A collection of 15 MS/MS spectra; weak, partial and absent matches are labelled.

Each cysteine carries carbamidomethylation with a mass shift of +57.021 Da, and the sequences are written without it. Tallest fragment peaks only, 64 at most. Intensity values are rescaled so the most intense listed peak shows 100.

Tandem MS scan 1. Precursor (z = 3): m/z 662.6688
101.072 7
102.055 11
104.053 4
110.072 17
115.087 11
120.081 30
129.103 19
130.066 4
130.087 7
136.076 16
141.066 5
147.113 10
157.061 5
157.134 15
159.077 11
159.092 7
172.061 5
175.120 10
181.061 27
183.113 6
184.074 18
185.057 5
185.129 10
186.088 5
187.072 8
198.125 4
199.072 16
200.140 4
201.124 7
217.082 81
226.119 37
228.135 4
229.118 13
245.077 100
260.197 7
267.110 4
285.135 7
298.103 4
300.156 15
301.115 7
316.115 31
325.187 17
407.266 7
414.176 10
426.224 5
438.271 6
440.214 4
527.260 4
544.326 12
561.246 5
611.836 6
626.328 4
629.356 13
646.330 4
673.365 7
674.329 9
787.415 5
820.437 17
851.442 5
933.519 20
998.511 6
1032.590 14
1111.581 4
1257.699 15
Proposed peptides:
  DEALDANPQVIFEHFLK | near certain, 99%
Chemical formula: C91H136N22O28
Calculated monoisotopic mass: 1984.9894 Da
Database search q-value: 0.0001
Protein's organism: Neurospora crassa
Peaks accounted for:
  101.07 Imm-Q
  102.06 Imm-E
  110.07 Imm-H
  120.08 Imm-F
  129.10 y1-H2O
  130.09 y1-NH3
  147.11 y1
  157.13 int AL-CO
  159.08 int DA-CO
  185.13 int AL
  186.09 int AN
  187.07 int DA
  198.13 int PQ-CO
  200.14 int QV-CO
  201.12 int LD-CO
  217.08 a2
  226.12 int PQ
  228.14 int QV
  229.12 int LD
  245.08 b2
  260.20 y2
  267.11 int EH
  285.14 int HF
  298.10 b3-H2O
  300.16 int ALD
  301.12 int DAN
  316.12 b3
  325.19 int PQV
  407.27 y3
  414.18 int FEH
  438.27 int PQVI
  527.26 int IFEH
  544.33 y4
  561.25 int FEHF
  629.36 y10(2+)
  673.37 y5
  820.44 y6
  933.52 y7
  1032.59 y8
  1257.70 y10

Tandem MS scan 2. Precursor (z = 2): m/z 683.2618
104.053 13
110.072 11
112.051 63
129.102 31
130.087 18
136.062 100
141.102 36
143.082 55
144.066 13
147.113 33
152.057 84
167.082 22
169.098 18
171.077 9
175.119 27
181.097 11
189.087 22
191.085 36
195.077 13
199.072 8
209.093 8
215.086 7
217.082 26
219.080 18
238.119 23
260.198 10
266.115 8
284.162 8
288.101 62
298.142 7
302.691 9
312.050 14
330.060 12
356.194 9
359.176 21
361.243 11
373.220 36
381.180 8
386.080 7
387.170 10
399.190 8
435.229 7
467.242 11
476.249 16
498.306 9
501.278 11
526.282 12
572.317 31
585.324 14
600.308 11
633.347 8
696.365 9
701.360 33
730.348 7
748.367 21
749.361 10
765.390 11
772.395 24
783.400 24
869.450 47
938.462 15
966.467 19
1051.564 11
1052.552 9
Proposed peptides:
  SMS(+79.97)VSS(+79.97)EHTIK | likely, 80%
  SMS(+79.97)VS(+79.97)SEHTIK | long shot, 15%
These differ only in where the modification sits.
Protein's organism: Neurospora crassa
Peaks accounted for for the first candidate:
  104.05 Imm-M
  110.07 Imm-H
  129.10 y1-H2O
  130.09 y1-NH3
  147.11 y1
  191.09 a2
  219.08 b2
  260.20 y2
  288.10 b3-H3PO4
  361.24 y3
  386.08 b3
  387.17 b4-H3PO4
  498.31 y4
  696.37 y6-H3PO4
  783.40 y7-H3PO4

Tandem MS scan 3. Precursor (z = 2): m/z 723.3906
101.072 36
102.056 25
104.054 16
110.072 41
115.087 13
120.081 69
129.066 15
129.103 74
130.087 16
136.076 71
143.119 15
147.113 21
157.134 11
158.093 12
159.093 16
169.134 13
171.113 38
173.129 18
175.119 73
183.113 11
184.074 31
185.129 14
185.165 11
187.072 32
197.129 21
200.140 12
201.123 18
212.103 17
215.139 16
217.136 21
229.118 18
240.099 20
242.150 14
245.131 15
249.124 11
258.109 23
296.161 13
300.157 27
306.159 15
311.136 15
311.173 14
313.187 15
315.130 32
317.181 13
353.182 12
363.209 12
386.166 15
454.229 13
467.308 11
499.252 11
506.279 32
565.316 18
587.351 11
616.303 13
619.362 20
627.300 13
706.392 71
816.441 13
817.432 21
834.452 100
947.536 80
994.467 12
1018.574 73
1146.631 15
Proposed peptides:
  LGEQALQSLSLMR | near certain, 99%
Chemical formula: C61H108N18O20S
Calculated monoisotopic mass: 1444.7708 Da
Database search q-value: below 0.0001
Protein's organism: Neurospora crassa
Peaks accounted for:
  101.07 Imm-Q
  102.06 Imm-E
  104.05 Imm-M
  143.12 a2
  157.13 int AL-CO
  158.09 y1-NH3
  171.11 b2
  173.13 int SL-CO
  175.12 y1
  183.11 int SL-H2O
  185.13 int AL
  187.07 int GE
  201.12 int SL
  217.14 int LM-CO
  240.10 int EQ-H2O
  242.15 int LQ
  245.13 int LM
  258.11 int EQ
  300.16 b3
  306.16 y2
  313.19 int QAL
  315.13 int GEQ
  386.17 int GEQA
  499.25 b5
  506.28 y4
  619.36 y5
  706.39 y6
  816.44 y7-H2O
  817.43 y7-NH3
  834.45 y7
  947.54 y8
  1018.57 y9
  1146.63 y10

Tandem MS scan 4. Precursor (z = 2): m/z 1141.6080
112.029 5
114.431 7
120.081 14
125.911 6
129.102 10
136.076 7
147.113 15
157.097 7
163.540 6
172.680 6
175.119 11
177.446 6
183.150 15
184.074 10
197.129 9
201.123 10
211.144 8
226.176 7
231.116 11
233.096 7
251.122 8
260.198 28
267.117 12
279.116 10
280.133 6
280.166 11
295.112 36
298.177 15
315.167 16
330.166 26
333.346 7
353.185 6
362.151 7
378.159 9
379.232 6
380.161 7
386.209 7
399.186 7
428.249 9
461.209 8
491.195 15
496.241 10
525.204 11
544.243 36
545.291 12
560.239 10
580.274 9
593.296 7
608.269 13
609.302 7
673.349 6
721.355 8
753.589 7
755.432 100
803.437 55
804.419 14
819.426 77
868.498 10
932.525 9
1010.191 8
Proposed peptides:
  MFTEVLTTISNIIPLSM(+15.99)DLK | very likely, 90%
Chemical formula: C102H172N22O32S2
Calculated monoisotopic mass: 2281.1949 Da
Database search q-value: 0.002
Protein's organism: Neurospora crassa
Peaks accounted for:
  120.08 Imm-F
  129.10 y1-H2O
  147.11 y1
  251.12 a2
  260.20 y2
  279.12 b2
  280.17 int PLS-H2O
  298.18 int PLS
  315.17 int ISN
  330.17 int TEV
  362.15 b3-H2O
  380.16 b3
  428.25 int ISNI
  491.20 b4-H2O
  545.29 y5-CH4SO
  560.24 int PLSM(+15.99)D
  608.27 b5
  609.30 y5
  721.36 b6
  755.43 y7-CH4SO
  819.43 y7
  932.53 y8

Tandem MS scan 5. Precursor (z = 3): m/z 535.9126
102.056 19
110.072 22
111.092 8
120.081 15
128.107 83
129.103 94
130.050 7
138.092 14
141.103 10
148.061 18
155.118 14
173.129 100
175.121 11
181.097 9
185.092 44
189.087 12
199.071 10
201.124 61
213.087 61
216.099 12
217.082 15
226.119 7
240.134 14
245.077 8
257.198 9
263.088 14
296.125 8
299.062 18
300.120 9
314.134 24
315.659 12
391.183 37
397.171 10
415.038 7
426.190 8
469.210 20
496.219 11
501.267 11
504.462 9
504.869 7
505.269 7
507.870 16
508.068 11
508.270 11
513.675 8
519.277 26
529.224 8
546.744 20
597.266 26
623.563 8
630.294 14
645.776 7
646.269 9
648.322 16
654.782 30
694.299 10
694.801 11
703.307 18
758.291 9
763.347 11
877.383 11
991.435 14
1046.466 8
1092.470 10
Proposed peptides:
  VTPDTTNNDEKKDE | near certain, 99%
Chemical formula: C64H104N18O30
Calculated monoisotopic mass: 1604.7166 Da
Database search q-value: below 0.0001
Protein's organism: Neurospora crassa
Peaks accounted for:
  102.06 Imm-E
  130.05 y1-H2O
  148.06 y1
  173.13 a2
  185.09 int PD-CO
  189.09 int DT-CO
  199.07 int DT-H2O
  201.12 b2
  213.09 int PD
  216.10 int TN
  217.08 int DT
  245.08 y2-H2O
  257.20 int KK
  263.09 y2
  296.13 int TPD-H2O
  314.13 int TPD
  315.66 y5-H2O(2+)
  391.18 y3
  469.21 y12(3+)
  496.22 y8(2+)
  501.27 y4-H2O
  519.28 y4
  529.22 int PDTTN
  546.74 y9(2+)
  597.27 y10(2+)
  645.78 y11-H2O(2+)
  646.27 y11-NH3(2+)
  648.32 y5
  654.78 y11(2+)
  694.30 y12-H2O(2+)
  694.80 y12-NH3(2+)
  703.31 y12(2+)
  763.35 y6
  877.38 y7
  991.44 y8
  1092.47 y9

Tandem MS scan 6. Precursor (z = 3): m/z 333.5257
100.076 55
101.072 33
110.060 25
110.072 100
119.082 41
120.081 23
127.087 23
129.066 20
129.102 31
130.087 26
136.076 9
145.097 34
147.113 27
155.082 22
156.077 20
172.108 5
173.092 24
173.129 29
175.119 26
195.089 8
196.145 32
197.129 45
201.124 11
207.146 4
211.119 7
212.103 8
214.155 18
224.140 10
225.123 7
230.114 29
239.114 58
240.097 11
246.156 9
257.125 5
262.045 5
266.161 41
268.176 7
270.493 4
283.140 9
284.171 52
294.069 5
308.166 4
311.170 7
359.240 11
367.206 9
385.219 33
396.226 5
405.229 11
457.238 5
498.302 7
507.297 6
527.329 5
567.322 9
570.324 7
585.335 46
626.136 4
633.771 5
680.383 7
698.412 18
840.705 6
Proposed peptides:
  ATQLSLTHK | near certain, 99%
Chemical formula: C43H75N13O14
Calculated monoisotopic mass: 997.5556 Da
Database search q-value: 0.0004
Protein's organism: Neurospora crassa
Peaks accounted for:
  101.07 Imm-Q
  110.07 Imm-H
  129.10 y1-H2O
  130.09 y1-NH3
  145.10 a2
  147.11 y1
  155.08 b2-H2O
  173.09 b2
  266.16 y2-H2O
  283.14 b3-H2O
  284.17 y2
  367.21 y3-H2O
  385.22 y3
  396.23 b4-H2O
  405.23 y7-NH3(2+)
  498.30 y4
  567.32 y5-H2O
  585.34 y5
  698.41 y6

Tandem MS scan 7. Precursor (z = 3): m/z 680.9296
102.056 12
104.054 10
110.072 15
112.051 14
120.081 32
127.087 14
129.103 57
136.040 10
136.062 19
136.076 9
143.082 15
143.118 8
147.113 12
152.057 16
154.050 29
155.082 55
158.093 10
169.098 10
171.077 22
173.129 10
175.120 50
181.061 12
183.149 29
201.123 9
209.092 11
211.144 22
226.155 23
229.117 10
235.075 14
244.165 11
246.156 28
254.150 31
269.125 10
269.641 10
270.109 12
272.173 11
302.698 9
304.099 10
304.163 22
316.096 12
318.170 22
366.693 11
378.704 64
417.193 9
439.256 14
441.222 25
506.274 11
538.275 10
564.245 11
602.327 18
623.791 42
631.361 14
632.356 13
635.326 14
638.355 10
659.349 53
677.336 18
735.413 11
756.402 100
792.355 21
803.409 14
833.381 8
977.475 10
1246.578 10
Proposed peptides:
  SM(+15.99)S(+79.97)MDFPGDGKDLMEER | very likely, 90%
  S(+79.97)M(+15.99)SMDFPGDGKDLMEER | long shot, 5%
These differ only in where the modification sits.
Chemical formula: C79H126N21O34PS3
Calculated monoisotopic mass: 2039.7676 Da
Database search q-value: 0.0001
Protein's organism: Neurospora crassa
Peaks accounted for for the first candidate:
  102.06 Imm-E
  104.05 Imm-M
  120.08 Imm-F
  158.09 y1-NH3
  171.08 b2-CH4SO
  175.12 y1
  235.08 b2
  270.11 int PGD
  304.10 b3-H3PO4
  304.16 y2
  564.25 y4
  623.79 y11(2+)
  677.34 y5
  792.36 y6
  977.48 y8
  1246.58 y11

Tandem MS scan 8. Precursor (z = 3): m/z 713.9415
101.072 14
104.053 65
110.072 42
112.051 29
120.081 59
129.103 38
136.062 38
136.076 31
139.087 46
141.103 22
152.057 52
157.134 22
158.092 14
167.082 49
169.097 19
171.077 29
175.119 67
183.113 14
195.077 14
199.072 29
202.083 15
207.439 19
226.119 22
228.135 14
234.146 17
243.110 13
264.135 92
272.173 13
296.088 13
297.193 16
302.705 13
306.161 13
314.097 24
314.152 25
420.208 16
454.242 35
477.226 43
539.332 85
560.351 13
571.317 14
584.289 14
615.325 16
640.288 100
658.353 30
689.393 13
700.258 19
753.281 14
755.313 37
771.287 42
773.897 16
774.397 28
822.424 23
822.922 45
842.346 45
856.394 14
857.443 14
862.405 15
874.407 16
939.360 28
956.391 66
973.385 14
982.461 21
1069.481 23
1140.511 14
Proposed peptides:
  S(+79.97)EDGSGGQAMALNSDYGNMR | likely, 80%
  SEDGS(+79.97)GGQAMALNSDYGNMR | long shot, 15%
These differ only in where the modification sits.
Protein's organism: Neurospora crassa
Peaks accounted for for the first candidate:
  101.07 Imm-Q
  104.05 Imm-M
  136.08 Imm-Y
  158.09 y1-NH3
  175.12 y1
  199.07 b2-H3PO4
  202.08 int GSG
  243.11 int GGQ
  306.16 y2
  314.10 b3-H3PO4
  420.21 y3
  477.23 y4
  640.29 y5
  700.26 b8-H3PO4
  755.31 y6
  771.29 b9-H3PO4
  842.35 y7
  939.36 y8-NH3
  956.39 y8
  1069.48 y9
  1140.51 y10

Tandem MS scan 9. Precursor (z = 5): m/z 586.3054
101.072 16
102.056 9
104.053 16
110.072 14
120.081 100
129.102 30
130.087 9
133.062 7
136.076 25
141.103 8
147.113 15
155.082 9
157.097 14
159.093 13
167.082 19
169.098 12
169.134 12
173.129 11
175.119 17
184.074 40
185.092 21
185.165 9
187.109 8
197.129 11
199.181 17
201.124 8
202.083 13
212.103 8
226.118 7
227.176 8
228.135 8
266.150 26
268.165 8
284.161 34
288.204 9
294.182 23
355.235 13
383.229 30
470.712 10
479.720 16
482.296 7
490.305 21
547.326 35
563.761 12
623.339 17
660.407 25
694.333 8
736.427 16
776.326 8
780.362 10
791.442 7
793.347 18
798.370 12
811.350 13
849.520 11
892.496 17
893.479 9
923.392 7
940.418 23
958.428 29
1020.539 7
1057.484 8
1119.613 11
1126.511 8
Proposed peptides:
  QLHEESSFVSNPAPSVVVQTMLGPVFK | near certain, 99%
Chemical formula: C132H207N33O40S
Calculated monoisotopic mass: 2926.4899 Da
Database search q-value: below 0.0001
Protein's organism: Neurospora crassa
Peaks accounted for:
  101.07 a1
  102.06 Imm-E
  104.05 Imm-M
  110.07 Imm-H
  120.08 Imm-F
  129.10 y1-H2O
  130.09 y1-NH3
  141.10 int PA-CO
  147.11 y1
  155.08 int GP
  157.10 int PS-CO
  167.08 int PS-H2O
  169.10 int PA
  185.09 int PS
  187.11 int VS
  197.13 y3(2+)
  202.08 int SN
  212.10 int NP
  228.14 int VQ
  266.15 int PAP
  268.17 int LGP
  284.16 int PSV
  294.18 y2
  383.23 int PSVV
  470.71 b8-H2O(2+)
  479.72 b8(2+)
  482.30 int PSVVV
  490.31 y4
  547.33 y5
  563.76 b10-H2O(2+)
  660.41 y6
  791.44 y7
  793.35 b7-H2O
  811.35 b7
  892.50 y8
  940.42 b8-H2O
  958.43 b8
  1020.54 y9
  1057.48 b9
  1119.61 y10
  1126.51 b10-H2O

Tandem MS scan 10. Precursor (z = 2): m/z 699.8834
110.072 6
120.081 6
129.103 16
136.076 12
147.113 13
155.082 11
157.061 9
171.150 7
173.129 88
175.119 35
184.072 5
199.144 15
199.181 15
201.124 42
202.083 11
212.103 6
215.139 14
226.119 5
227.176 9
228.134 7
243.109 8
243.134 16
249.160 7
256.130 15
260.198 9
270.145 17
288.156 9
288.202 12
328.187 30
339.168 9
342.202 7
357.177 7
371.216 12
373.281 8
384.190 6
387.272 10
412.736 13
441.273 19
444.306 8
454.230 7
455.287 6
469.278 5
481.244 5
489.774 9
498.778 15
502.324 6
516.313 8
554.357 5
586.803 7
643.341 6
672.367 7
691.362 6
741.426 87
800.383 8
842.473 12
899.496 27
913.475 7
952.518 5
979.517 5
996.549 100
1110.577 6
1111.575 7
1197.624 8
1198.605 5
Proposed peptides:
  LLNQIEEDRIR | very likely, 90%
Chemical formula: C59H103N19O20
Calculated monoisotopic mass: 1397.7627 Da
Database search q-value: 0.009
Protein's organism: Neurospora crassa
Peaks accounted for:
  175.12 y1
  199.18 a2
  227.18 b2
  288.20 y2
  444.31 y3
  469.28 b4
  586.80 y9(2+)
  643.34 y10(2+)
  800.38 y6-NH3
  913.48 y7-NH3
  1111.58 b9

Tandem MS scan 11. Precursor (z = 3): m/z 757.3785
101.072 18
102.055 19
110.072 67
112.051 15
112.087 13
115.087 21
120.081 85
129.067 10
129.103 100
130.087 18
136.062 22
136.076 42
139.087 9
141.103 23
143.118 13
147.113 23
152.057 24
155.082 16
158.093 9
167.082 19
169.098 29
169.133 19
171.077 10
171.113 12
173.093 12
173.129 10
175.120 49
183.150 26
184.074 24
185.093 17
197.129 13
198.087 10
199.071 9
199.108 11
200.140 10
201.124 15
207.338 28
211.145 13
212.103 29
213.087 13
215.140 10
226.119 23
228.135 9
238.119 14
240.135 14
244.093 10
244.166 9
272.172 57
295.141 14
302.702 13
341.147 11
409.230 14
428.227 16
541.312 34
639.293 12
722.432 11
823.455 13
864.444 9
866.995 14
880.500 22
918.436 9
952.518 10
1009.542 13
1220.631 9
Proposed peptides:
  RSTT(+79.97)LPVTNPNEGTSLLHPR | long shot, 35%
  RS(+79.97)TTLPVTNPNEGTSLLHPR | long shot, 30%
  RST(+79.97)TLPVTNPNEGTSLLHPR | long shot, 25%
These differ only in where the modification sits.
Protein's organism: Neurospora crassa
Peaks accounted for for the first candidate:
  102.06 Imm-E
  110.07 Imm-H
  112.09 Imm-R-NH3
  158.09 y1-NH3
  175.12 y1
  272.17 y2
  341.15 int PNE
  409.23 y3
  428.23 b4-H3PO4
  541.31 b5-H3PO4
  639.29 b5
  722.43 y6
  880.50 y8
  918.44 b8-H2O
  952.52 b9-H3PO4
  1009.54 y9
  1220.63 y11

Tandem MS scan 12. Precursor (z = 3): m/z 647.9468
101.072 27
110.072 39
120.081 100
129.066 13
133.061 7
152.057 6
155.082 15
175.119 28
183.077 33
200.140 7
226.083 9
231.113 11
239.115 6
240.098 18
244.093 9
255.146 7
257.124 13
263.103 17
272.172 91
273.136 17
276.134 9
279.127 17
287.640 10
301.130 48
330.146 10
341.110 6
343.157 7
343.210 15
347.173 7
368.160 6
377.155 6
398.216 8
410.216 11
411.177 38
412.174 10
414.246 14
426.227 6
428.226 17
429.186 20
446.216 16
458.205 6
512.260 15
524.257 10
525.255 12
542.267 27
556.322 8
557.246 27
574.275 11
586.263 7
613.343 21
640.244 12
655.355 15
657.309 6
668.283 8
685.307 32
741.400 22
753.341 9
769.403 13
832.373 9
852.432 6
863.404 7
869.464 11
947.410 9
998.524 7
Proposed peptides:
  HYQQQFDQNLNSS(+79.97)PR | very likely, 90%
  HYQQQFDQNLNS(+79.97)SPR | long shot, 10%
These differ only in where the modification sits.
Chemical formula: C79H117N26O30P
Calculated monoisotopic mass: 1940.8167 Da
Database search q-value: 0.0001
Protein's organism: Neurospora crassa
Peaks accounted for for the first candidate:
  101.07 Imm-Q
  110.07 Imm-H
  120.08 Imm-F
  175.12 y1
  244.09 int DQ
  255.15 y2-NH3
  257.12 int QQ
  263.10 int FD
  272.17 y2
  273.14 a2
  276.13 int QF
  279.13 b4(2+)
  301.13 b2
  343.16 b5(2+)
  368.16 y6-H2O(2+)
  411.18 b3-H2O
  428.23 y4-H3PO4
  429.19 b3
  542.27 y5-H3PO4
  557.25 b4
  640.24 y5
  655.36 y6-H3PO4
  657.31 a5
  668.28 b5-NH3
  685.31 b5
  769.40 y7-H3PO4
  832.37 b6
  947.41 b7

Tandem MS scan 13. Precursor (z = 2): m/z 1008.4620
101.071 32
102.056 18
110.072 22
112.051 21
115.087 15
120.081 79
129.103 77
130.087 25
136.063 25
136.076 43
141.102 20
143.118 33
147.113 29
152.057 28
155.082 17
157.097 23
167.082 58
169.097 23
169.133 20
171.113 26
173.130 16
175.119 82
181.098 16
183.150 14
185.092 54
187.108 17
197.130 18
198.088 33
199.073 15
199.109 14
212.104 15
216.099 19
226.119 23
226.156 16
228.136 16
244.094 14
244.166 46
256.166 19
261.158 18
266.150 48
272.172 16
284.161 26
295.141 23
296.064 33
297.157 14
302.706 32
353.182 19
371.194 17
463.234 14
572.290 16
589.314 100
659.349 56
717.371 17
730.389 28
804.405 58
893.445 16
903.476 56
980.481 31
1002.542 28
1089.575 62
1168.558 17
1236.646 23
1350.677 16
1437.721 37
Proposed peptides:
  S(+79.97)GAPSVSNFSVVSQPMSVR | likely, 70%
  SGAPS(+79.97)VSNFSVVSQPMSVR | long shot, 25%
These differ only in where the modification sits.
Protein's organism: Neurospora crassa
Peaks accounted for for the first candidate:
  101.07 Imm-Q
  120.08 Imm-F
  175.12 y1
  198.09 b3-H3PO4
  226.12 int GAP
  266.15 int PSV-H2O
  284.16 int PSV
  295.14 b4-H3PO4
  296.06 b3
  371.19 int PSVS
  572.29 y5-NH3
  589.31 y5
  717.37 y6
  804.41 y7
  903.48 y8
  1002.54 y9
  1089.58 y10
  1236.65 y11
  1350.68 y12
  1437.72 y13

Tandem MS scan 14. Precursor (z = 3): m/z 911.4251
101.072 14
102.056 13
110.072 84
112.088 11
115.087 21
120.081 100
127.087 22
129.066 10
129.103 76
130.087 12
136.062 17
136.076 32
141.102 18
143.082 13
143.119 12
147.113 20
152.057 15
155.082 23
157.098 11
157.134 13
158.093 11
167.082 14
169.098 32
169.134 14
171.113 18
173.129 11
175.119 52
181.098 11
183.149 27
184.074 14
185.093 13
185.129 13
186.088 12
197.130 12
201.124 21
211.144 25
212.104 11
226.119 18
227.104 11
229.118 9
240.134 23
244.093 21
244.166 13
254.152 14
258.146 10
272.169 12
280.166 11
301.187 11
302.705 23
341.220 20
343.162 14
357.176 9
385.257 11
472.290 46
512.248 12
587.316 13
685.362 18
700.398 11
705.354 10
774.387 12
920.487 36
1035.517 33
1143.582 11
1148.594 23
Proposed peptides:
  FS(+79.97)SRPPS(+79.97)PLVQDILDGYLDSPIR | toss-up, 45%
  FSS(+79.97)RPPS(+79.97)PLVQDILDGYLDSPIR | toss-up, 40%
  FS(+79.97)S(+79.97)RPPSPLVQDILDGYLDSPIR | long shot, 5%
These differ only in where the modification sits.
Protein's organism: Neurospora crassa
Peaks accounted for for the first candidate:
  101.07 Imm-Q
  112.09 Imm-R-NH3
  120.08 Imm-F
  136.08 Imm-Y
  158.09 y1-NH3
  175.12 y1
  341.22 int LVQ
  343.16 int VQD
  357.18 int QDI
  385.26 y3
  472.29 y4
  587.32 y5
  700.40 y6
  920.49 y8
  1035.52 y9
  1148.59 y10

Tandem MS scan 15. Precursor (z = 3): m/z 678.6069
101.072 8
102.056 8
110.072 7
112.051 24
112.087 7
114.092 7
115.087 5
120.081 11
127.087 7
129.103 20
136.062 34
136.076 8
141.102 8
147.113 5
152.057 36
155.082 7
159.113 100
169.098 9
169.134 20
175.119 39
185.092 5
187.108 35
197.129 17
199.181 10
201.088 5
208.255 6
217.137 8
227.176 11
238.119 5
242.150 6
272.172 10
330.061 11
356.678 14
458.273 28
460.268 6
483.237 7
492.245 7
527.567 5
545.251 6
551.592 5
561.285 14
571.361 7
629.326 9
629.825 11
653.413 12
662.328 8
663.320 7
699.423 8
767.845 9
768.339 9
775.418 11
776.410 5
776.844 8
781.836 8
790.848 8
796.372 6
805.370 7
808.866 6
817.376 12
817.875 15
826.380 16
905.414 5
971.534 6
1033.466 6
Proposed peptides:
  SVVS(+79.97)AS(+79.97)SASDRDHDRER | long shot, 20%
  SVVS(+79.97)ASS(+79.97)ASDRDHDRER | long shot, 15%
  SVVS(+79.97)ASSAS(+79.97)DRDHDRER | long shot, 15%
  SVVSAS(+79.97)S(+79.97)ASDRDHDRER | long shot, 10%
  something unlisted | toss-up, 40%
These differ only in where the modification sits.
Peaks accounted for for the first candidate:
  102.06 Imm-E
  110.07 Imm-H
  112.09 Imm-R-NH3
  159.11 a2
  169.10 b2-H2O
  175.12 y1
  187.11 b2
  356.68 y5(2+)
  460.27 y3
  483.24 y7-H2O(2+)
  492.25 y7(2+)

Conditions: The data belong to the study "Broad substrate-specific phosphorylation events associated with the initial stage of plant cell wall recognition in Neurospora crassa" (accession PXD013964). Biological source: Neurospora crassa. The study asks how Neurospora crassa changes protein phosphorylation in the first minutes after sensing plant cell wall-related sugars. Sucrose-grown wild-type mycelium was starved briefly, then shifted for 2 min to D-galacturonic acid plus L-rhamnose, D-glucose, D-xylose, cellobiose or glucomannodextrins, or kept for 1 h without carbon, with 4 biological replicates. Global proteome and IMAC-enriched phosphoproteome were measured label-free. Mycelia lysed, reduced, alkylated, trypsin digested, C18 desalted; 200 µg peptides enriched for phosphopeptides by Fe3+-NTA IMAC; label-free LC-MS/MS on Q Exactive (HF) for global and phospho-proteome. Digestion protease: trypsin.